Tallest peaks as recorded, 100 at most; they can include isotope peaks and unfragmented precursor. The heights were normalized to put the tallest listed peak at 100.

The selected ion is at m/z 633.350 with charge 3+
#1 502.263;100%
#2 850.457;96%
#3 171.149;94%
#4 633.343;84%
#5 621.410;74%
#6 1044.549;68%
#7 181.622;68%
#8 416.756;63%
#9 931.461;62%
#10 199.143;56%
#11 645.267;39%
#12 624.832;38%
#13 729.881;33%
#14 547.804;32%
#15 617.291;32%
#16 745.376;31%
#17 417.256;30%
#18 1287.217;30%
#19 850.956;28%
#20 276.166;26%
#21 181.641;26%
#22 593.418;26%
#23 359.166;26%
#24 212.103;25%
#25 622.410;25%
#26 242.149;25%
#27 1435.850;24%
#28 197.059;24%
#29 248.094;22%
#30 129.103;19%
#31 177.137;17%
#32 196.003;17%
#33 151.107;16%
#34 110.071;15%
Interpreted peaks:
y2 276.166
y4 502.263
y5 617.291
y6 745.376
y7 931.461
y8 1044.549
y12++ 729.881
y14++ 850.457
b2 199.143
a2 171.149
int(LQ) 242.149
y14++ 13C 850.956
Sequence: VVLQSDLVLWKDPETR
Match probability: 99%
Elemental formula: C86H140N22O26; Calculated mass: 1897.0309 Da; Share of listed intensity explained: 47%; Source protein: Peroxidase 69 (PER69, Q96511); Order not shown by the fragments: L3-Q4, S5-V8, P13-E14, T15-R16

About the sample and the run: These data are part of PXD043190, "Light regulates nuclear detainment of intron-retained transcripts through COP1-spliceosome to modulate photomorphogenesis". Origin (species): Arabidopsis thaliana. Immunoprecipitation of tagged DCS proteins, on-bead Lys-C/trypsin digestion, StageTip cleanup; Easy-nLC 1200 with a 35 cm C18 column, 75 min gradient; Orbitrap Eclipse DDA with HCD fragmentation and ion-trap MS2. Recorded for this sample: genotype: DCS2 overexpression (YFP tag); treatment: immunoprecipitation bait DCS2 (YFP tag). Cleavage enzyme: trypsin. Peptide fragmentation: HCD.